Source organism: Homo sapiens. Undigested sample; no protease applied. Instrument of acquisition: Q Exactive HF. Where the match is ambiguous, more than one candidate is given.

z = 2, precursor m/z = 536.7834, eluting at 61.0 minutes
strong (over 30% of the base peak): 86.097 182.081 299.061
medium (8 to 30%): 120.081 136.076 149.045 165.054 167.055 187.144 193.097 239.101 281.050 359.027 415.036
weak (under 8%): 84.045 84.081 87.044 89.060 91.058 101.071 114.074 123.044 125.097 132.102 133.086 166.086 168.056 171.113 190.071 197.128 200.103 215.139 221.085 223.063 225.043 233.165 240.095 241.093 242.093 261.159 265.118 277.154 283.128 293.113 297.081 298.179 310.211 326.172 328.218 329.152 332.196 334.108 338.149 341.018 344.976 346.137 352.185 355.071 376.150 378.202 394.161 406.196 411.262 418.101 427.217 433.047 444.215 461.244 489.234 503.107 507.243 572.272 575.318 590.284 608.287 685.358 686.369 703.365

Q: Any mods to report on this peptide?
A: None to report.

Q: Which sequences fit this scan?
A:
* TLYETIIGY 99%

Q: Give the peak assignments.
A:
| m/z | ion |
|---|---|
| 182.081 | y1 |
| 86.097 | L/I immonium |
| 136.076 | Y immonium |
| 239.101 | y2 |
| 187.144 | a2 |
| 215.139 | b2 |
| 376.150 | int YET-H2O |
| 590.284 | b5-H2O |
| 489.234 | b4-H2O |
| 394.161 | int YET |
| 703.365 | b6-H2O |
| 608.287 | b5 |
| 378.202 | b3 |
| 507.243 | b4 |
| 406.196 | int LYE |
| 352.185 | y3 |
| 84.045 | E-H2O immonium |
| 197.128 | b2-H2O |

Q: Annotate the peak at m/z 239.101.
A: The peak at m/z 239.101 is assigned to y2, which represents the last 2 residues (GY), charge 1+.

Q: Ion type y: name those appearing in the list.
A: y1, y2 and y3.

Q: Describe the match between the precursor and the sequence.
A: Error +3.2 ppm vs. calculated m/z 536.7817.

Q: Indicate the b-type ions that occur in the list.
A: b2, b3, b4 and b5.